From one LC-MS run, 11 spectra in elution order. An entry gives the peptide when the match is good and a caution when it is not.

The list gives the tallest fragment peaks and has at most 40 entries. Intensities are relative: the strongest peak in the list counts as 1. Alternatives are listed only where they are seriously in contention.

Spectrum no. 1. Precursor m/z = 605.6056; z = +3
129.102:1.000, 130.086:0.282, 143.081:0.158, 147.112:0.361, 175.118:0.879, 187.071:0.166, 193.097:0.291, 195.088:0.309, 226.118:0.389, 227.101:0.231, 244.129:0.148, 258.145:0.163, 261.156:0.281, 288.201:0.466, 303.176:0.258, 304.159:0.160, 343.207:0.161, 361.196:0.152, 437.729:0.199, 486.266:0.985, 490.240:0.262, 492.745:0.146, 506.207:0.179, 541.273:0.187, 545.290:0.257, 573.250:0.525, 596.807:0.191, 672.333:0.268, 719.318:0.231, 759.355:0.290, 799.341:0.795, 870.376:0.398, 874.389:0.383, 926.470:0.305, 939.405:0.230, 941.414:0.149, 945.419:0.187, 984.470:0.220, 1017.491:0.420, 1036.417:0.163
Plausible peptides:
1. KAEEDPEAADSGEPQNK, almost certain
Theoretical neutral mass: 1813.7966 Da | Error: -0.9 ppm | Precursor neutral mass: 1813.795 Da
Peaks accounted for: 129.102 (y1-H2O), 130.086 (y1-NH3), 147.112 (y1), 244.129 (y2-NH3), 261.156 (y2), 486.266 (y4), 573.250 (b5), 672.333 (y6), 759.355 (y7), 799.341 (b7), 870.376 (b8), 874.389 (y8), 941.414 (b9), 945.419 (y9)

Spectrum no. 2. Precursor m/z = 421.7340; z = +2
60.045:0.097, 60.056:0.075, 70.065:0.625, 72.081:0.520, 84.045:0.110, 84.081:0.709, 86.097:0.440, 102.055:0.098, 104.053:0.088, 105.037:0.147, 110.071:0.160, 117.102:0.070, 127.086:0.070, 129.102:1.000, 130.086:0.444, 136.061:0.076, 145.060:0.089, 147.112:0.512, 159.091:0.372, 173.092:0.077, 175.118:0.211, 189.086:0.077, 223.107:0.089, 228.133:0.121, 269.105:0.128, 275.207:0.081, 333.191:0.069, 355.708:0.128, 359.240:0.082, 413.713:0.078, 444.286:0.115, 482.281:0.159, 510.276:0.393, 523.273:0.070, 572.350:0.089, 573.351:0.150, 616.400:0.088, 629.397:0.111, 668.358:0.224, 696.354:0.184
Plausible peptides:
1. RPQGAWK, more likely than not
Precursor neutral mass: 841.453 Da
Peaks accounted for: 70.065 (imm. P), 84.045 (imm. Q-NH3), 84.081 (imm. K-NH3), 129.102 (y1-H2O), 130.086 (y1-NH3), 147.112 (y1), 159.091 (imm. W), 333.191 (y2), 482.281 (a5), 510.276 (b5), 668.358 (a6), 696.354 (b6)

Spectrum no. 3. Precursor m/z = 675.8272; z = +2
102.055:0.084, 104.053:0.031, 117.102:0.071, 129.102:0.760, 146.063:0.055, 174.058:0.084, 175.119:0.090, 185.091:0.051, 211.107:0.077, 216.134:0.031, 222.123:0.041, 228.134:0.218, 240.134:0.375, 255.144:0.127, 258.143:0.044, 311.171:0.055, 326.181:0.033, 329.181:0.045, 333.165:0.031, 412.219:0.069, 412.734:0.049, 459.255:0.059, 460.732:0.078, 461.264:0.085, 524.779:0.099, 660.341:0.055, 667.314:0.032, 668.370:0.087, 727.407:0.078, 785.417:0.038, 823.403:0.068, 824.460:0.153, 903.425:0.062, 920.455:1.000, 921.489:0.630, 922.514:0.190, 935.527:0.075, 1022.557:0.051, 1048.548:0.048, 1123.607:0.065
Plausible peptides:
1. [Acetyl]-MEKPYNKNER, almost certain
Theoretical neutral mass: 1349.6398 Da | Error: +0.0 ppm | Precursor neutral mass: 1349.640 Da
Peaks accounted for: 102.055 (imm. E), 104.053 (imm. M), 146.063 (a1), 174.058 (b1), 175.119 (y1), 460.732 (y7^2), 524.779 (y8^2), 660.341 (y5), 667.314 (p-NH3^2), 823.403 (y6), 903.425 (y7-NH3), 920.455 (y7), 1048.548 (y8)
Probably mixed in: VQTTPPPAVQGQK (2+), giving 228.134 (b2), 329.181 (b3), 727.407 (y7), 824.460 (y8), 1022.557 (y10), 1123.607 (y11)

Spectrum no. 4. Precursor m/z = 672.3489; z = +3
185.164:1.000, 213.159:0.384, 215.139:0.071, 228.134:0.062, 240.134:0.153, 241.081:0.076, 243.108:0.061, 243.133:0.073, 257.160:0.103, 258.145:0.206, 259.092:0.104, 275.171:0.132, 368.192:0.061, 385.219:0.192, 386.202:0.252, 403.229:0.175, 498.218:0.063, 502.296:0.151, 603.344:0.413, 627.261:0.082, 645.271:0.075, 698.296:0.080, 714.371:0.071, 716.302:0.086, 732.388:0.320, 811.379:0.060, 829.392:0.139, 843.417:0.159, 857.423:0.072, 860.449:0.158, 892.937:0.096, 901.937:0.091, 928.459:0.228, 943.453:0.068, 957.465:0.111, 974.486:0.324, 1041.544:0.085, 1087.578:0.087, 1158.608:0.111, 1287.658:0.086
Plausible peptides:
1. VLEEEKEAINQETVQQK, almost certain
Theoretical neutral mass: 2014.0219 Da | Error: +1.5 ppm | Precursor neutral mass: 2014.025 Da
Peaks accounted for: 185.164 (a2), 213.159 (b2), 215.139 (internal LE-CO), 228.134 (internal IN), 241.081 (internal EE-H2O), 243.108 (internal NQ), 243.133 (internal LE), 257.160 (y2-H2O), 258.145 (y2-NH3), 259.092 (internal EE), 275.171 (y2), 385.219 (y3-H2O), 386.202 (y3-NH3), 403.229 (y3), 502.296 (y4), 603.344 (y5), 714.371 (y6-H2O), 732.388 (y6), 843.417 (y7-NH3), 857.423 (b7), 860.449 (y7), 892.937 (y15-H2O^2), 901.937 (y15^2), 928.459 (b8), 957.465 (y8-NH3), 974.486 (y8), 1041.544 (b9), 1087.578 (y9), 1158.608 (y10), 1287.658 (y11)

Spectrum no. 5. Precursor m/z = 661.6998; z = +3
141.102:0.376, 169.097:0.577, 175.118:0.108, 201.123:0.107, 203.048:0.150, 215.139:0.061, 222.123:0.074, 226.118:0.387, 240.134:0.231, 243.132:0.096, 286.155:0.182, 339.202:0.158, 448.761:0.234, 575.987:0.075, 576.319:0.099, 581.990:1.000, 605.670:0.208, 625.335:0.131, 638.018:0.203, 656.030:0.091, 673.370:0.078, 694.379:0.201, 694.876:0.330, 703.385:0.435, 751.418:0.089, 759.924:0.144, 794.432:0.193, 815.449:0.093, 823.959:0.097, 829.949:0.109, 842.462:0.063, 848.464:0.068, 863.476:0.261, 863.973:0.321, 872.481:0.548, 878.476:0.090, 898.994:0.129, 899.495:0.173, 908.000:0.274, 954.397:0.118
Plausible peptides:
1. APAPQLPSIPDRSPRPQR, highly likely
Theoretical neutral mass: 1982.0810 Da | Error: -1.7 ppm | Precursor neutral mass: 1982.078 Da
Peaks accounted for: 141.102 (a2), 169.097 (b2), 175.118 (y1), 201.123 (internal SI), 222.123 (b3-H2O), 226.118 (internal PQ), 240.134 (b3), 339.202 (internal PQL), 448.761 (y7^2), 581.990 (y15^3), 605.670 (y16^3), 638.018 (y17^3), 656.030 (p-NH3^3), 694.379 (y12-H2O^2), 694.876 (y12-NH3^2), 703.385 (y12^2), 751.418 (y13-NH3^2), 759.924 (y13^2), 815.449 (y14-NH3^2), 823.959 (y14^2), 863.476 (y15-H2O^2), 863.973 (y15-NH3^2), 872.481 (y15^2), 898.994 (y16-H2O^2), 899.495 (y16-NH3^2), 908.000 (y16^2)

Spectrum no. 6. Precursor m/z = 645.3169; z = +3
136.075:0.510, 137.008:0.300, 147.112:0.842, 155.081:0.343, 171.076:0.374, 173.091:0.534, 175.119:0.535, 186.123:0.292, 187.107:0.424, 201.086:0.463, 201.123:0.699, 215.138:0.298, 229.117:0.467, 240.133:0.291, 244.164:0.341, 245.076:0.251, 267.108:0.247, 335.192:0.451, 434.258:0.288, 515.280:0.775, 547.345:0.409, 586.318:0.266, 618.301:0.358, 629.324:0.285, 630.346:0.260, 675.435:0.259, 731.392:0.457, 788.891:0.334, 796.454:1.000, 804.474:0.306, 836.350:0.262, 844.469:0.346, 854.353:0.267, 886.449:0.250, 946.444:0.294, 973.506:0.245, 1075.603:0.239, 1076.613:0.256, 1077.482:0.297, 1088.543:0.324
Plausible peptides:
1. VEEHEETFEEKLVSTK, almost certain
Theoretical neutral mass: 1932.9317 Da | Error: -1.4 ppm | Precursor neutral mass: 1932.929 Da
Peaks accounted for: 147.112 (y1), 201.123 (a2), 229.117 (b2), 335.192 (y3), 434.258 (y4), 547.345 (y5), 675.435 (y6), 788.891 (y13^2), 804.474 (y7), 836.350 (b7-H2O), 854.353 (b7)

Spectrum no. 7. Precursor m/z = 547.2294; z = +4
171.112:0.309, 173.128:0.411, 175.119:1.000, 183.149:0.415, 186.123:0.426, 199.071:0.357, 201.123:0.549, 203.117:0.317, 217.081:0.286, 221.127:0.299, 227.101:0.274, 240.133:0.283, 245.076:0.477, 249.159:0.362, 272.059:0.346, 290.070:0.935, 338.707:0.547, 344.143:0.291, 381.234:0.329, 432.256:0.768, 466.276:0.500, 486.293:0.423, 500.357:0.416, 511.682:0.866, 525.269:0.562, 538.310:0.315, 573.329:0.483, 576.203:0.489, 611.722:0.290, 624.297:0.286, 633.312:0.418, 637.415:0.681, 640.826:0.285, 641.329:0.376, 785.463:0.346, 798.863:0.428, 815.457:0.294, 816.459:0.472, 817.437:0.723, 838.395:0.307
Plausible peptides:
1. HSWHDEDDEAFDESPELK, highly likely
Theoretical neutral mass: 2184.8872 Da | Error: +0.6 ppm | Precursor neutral mass: 2184.888 Da
Peaks accounted for: 486.293 (y4), 511.682 (b8^2), 576.203 (b9^2), 611.722 (b10^2)

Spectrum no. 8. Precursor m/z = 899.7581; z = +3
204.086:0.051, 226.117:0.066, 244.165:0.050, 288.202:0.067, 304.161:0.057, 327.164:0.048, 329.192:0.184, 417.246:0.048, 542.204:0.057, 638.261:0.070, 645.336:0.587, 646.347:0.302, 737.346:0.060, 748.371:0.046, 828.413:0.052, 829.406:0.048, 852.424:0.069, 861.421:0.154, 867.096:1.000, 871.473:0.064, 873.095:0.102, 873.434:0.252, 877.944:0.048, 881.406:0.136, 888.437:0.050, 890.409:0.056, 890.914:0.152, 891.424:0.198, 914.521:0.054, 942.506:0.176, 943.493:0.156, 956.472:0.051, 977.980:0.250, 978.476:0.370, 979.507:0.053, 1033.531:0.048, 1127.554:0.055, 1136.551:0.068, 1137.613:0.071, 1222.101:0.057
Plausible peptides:
1. TARPFGIQAPGGTSQMERS[Phospho]PMLER, highly likely
Theoretical neutral mass: 2696.2564 Da | Error: -1.5 ppm | Precursor neutral mass: 2696.252 Da
Peaks accounted for: 226.117 (internal APG), 304.161 (y2), 329.192 (b3), 417.246 (y3), 645.336 (y5), 829.406 (y15-H3PO4^2), 867.096 (p-H3PO4^3), 871.473 (b8), 914.521 (a9), 942.506 (b9), 977.980 (b19-H3PO4^2), 978.476 (b19-H3PO4^2 isotope)

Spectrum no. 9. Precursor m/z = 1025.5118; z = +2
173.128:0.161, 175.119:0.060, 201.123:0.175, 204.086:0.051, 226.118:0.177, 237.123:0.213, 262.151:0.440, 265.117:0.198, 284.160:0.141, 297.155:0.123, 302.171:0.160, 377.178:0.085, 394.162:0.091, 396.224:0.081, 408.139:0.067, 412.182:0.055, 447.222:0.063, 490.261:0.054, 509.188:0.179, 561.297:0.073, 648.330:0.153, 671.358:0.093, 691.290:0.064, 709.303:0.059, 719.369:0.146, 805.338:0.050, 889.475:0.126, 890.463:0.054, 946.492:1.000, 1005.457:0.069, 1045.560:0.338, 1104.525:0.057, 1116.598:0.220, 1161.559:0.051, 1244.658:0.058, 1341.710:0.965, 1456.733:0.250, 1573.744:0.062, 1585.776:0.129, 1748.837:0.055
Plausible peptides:
1. TVTYEDPQAVGGLASALDSR, almost certain
Theoretical neutral mass: 2049.0015 Da | Error: +3.7 ppm | Precursor neutral mass: 2049.009 Da
Peaks accounted for: 173.128 (a2), 175.119 (y1), 201.123 (b2), 226.118 (internal PQ), 237.123 (internal TY-CO), 262.151 (y2), 265.117 (internal TY), 284.160 (b3-H2O), 297.155 (internal PQA), 302.171 (b3), 377.178 (y3), 394.162 (internal TYE), 396.224 (internal PQAV), 408.139 (internal YED), 412.182 (internal DPQA), 447.222 (b4-H2O), 490.261 (y4), 509.188 (internal TYED), 561.297 (y5), 648.330 (y6), 671.358 (y14^2), 691.290 (b6-H2O), 709.303 (b6), 719.369 (y7), 889.475 (y9), 946.492 (y10), 1005.457 (b9), 1045.560 (y11), 1104.525 (b10), 1116.598 (y12), 1244.658 (y13), 1341.710 (y14), 1456.733 (y15), 1585.776 (y16), 1748.837 (y17)

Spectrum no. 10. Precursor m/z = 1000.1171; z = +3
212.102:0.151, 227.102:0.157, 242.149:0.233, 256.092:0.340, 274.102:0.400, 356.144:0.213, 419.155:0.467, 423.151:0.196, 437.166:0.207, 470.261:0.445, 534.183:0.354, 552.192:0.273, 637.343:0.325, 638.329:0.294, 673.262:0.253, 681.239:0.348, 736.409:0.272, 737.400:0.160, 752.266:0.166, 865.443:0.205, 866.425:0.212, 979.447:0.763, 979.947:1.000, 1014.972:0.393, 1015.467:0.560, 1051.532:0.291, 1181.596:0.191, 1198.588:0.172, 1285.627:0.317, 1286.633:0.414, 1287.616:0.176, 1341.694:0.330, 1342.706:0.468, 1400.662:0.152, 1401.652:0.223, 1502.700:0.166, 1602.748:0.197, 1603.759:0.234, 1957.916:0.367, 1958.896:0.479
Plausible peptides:
1. [Acetyl]-MSVTYDDSVGVEVSSDSFWEVGNYKR, highly likely
Theoretical neutral mass: 2997.3338 Da | Error: -1.5 ppm | Precursor neutral mass: 2997.329 Da
Peaks accounted for: 437.166 (internal SDSF), 637.343 (y5), 736.409 (y6), 865.443 (y7), 979.947 (y17^2), 1051.532 (y8), 1181.596 (y9-NH3), 1198.588 (y9), 1285.627 (y10), 1286.633 (y10 isotope), 1400.662 (y11), 1958.896 (y17)

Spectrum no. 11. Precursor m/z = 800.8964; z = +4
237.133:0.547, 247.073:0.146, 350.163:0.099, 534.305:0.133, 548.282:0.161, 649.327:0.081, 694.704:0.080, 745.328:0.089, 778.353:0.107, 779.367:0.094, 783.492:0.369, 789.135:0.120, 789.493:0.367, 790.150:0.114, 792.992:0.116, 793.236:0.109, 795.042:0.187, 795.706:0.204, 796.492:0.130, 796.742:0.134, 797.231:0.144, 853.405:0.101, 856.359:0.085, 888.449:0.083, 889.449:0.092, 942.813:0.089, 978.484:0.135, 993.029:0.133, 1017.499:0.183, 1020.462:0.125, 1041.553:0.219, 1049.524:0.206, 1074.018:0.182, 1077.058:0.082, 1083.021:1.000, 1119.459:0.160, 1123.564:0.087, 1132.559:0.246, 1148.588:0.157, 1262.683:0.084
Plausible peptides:
1. DMQGTEEEKAPPALFGHTLVASLEDMKQK, highly likely
Theoretical neutral mass: 3199.5530 Da | Error: +1.1 ppm | Precursor neutral mass: 3199.556 Da
Peaks accounted for: 247.073 (b2), 534.305 (y4), 649.327 (y5), 694.704 (y19^3), 942.813 (y26^3), 978.484 (y8), 993.029 (y18^2), 1041.553 (y19^2), 1049.524 (y9), 1077.058 (y20^2), 1119.459 (b10), 1148.588 (y10)

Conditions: The study's record names Macaca mulatta and Rattus norvegicus. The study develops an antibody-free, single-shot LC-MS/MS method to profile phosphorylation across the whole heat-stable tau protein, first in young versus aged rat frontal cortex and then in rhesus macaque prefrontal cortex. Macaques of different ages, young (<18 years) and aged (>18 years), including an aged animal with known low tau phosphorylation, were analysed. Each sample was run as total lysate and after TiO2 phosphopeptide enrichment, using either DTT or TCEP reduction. Sample details: material: dorsolateral prefrontal cortex; time: 25.3 years of age; age group: aged; extract: heat-stable fraction, total lysate (unenriched). Protein digestion was performed with trypsin. The experiment used Q Exactive as its mass spectrometer.